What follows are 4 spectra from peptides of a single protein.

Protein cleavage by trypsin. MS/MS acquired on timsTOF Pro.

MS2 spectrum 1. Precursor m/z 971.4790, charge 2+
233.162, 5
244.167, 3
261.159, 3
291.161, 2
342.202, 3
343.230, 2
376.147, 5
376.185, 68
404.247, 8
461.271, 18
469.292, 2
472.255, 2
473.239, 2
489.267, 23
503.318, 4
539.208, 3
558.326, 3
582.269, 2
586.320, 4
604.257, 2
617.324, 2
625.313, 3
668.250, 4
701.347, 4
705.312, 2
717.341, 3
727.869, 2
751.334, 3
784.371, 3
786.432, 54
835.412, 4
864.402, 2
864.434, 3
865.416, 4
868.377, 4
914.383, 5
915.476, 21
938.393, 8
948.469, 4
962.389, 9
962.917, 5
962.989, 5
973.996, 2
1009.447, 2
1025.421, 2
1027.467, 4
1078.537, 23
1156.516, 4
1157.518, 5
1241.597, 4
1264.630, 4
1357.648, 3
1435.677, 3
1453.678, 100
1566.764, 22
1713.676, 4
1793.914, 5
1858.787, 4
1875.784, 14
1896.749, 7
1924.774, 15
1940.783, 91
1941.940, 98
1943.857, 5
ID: FLDLPDYYEPGEVISGK, very high, 99%
What each peak is: 233.162 -> a2, 261.159 -> b2, 291.161 -> y3, 342.202 -> internal-LDL, 376.147 -> internal-PDY, 376.185 -> b3, 404.247 -> y4, 461.271 -> a4, 489.267 -> b4, 503.318 -> y5, 539.208 -> internal-PDYY, 558.326 -> a5, 586.320 -> b5, 668.250 -> internal-PDYYE, 701.347 -> b6, 786.432 -> y8, 864.402 -> b7, 915.476 -> y9, 1027.467 -> b8, 1078.537 -> y10, 1156.516 -> b9, 1157.518 -> b9 13C, 1241.597 -> y11, 1435.677 -> y13-H2O, 1453.678 -> y13, 1566.764 -> y14, 1941.940 -> precursor

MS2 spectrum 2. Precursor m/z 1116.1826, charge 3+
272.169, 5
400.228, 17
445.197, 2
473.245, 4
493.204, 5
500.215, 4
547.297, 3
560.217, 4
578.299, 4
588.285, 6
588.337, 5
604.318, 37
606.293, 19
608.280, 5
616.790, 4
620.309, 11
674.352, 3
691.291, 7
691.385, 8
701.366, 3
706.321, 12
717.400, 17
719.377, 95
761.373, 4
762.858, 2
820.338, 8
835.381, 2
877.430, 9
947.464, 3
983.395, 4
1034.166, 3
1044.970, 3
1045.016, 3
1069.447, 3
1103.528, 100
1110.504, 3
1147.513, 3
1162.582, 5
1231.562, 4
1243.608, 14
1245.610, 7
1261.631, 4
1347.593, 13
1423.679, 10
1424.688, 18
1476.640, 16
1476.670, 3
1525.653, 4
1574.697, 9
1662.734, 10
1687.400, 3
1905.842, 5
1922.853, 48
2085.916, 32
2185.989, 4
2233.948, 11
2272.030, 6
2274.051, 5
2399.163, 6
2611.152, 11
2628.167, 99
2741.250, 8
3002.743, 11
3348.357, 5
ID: MVFDLLPMQSVYPYSVEDEPEC[Carbamidomethyl]IGFQPR, very high, 99%
What each peak is: 272.169 -> y2, 400.228 -> y3, 493.204 -> b4, 500.215 -> internal-PEC[Carbamidomethyl]I, 547.297 -> y4, 578.299 -> a5, 588.285 -> b5-H2O, 604.318 -> y5, 606.293 -> b5, 608.280 -> y10-NH3^2, 616.790 -> y10^2, 691.291 -> internal-PYSVED, 691.385 -> a6, 701.366 -> b6-H2O, 706.321 -> internal-PMQSVY, 717.400 -> y6, 719.377 -> b6, 877.430 -> y7, 947.464 -> b8, 1103.528 -> y9, 1110.504 -> precursor-NH3^3, 1243.608 -> b11-H2O, 1261.631 -> b11, 1347.593 -> y11, 1424.688 -> b12, 1476.640 -> y12, 1476.670 -> y25-NH3^2, 1662.734 -> y14, 1905.842 -> y16-NH3, 1922.853 -> y16, 2085.916 -> y17, 2272.030 -> y19, 2611.152 -> y22-NH3, 2628.167 -> y22, 2741.250 -> y23

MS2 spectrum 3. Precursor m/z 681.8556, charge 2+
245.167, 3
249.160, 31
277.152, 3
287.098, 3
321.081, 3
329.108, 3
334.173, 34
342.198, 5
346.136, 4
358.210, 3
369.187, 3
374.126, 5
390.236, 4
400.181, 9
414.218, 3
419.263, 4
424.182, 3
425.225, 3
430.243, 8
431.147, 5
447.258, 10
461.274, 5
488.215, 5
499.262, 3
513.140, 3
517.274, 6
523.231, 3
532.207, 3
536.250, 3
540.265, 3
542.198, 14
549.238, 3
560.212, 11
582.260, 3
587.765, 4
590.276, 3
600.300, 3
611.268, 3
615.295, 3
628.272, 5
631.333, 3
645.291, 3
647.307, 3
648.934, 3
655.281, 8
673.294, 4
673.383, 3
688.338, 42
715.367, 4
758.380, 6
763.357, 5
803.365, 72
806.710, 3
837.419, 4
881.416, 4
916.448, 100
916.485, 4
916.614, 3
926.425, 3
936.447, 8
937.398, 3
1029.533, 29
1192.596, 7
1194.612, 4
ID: AVYLLDGNSWPK, very high, 99%
What each peak is: 249.160 -> internal-YL-CO, 277.152 -> internal-YL, 287.098 -> internal-DGN, 334.173 -> b3, 374.126 -> internal-DGNS, 390.236 -> internal-YLL, 400.181 -> internal-LDGN, 419.263 -> a4, 430.243 -> y3, 447.258 -> b4, 499.262 -> y4-H2O, 517.274 -> y4, 688.338 -> y6, 803.365 -> y7, 916.448 -> y8, 1029.533 -> y9, 1192.596 -> y10

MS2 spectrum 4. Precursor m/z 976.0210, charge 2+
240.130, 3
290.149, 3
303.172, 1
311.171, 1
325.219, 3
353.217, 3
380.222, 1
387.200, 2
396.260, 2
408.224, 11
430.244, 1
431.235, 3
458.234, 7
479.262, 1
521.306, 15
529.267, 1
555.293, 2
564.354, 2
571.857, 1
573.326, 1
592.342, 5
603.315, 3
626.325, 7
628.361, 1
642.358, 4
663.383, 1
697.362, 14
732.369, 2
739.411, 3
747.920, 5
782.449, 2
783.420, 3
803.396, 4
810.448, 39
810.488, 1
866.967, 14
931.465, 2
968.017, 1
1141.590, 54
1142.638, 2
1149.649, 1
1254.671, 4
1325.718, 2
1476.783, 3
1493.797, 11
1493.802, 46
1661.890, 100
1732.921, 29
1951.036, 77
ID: AFAPAPAAIPLQAETAGAQR, very high, 99%
What each peak is: 290.149 -> b3, 303.172 -> y2, 311.171 -> internal-APAA, 353.217 -> internal-PAAI, 387.200 -> b4, 408.224 -> internal-PAPAA, 430.244 -> a5, 431.235 -> y4, 458.234 -> b5, 521.306 -> internal-PAPAAI, 555.293 -> b6, 603.315 -> y6, 626.325 -> b7, 697.362 -> b8, 732.369 -> y7, 782.449 -> a9, 803.396 -> y8, 810.448 -> b9, 866.967 -> y18^2, 931.465 -> y9, 1141.590 -> y11, 1254.671 -> y12, 1325.718 -> y13, 1476.783 -> y15-NH3, 1493.802 -> y15, 1661.890 -> y17, 1732.921 -> y18, 1951.036 -> precursor

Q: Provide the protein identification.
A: Alpha-2-macroglobulin-like (LOC113048781, A0A6P6K2K7, Carassius auratus).

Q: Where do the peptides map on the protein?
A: FLDLPDYYEPGEVISGK (364-380), AVYLLDGNSWPK (395-406), MVFDLLPMQSVYPYSVEDEPECIGFQPR (634-661), AFAPAPAAIPLQAETAGAQR (719-738).

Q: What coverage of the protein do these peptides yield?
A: Sequence coverage is 5% (77 of 1455 residues).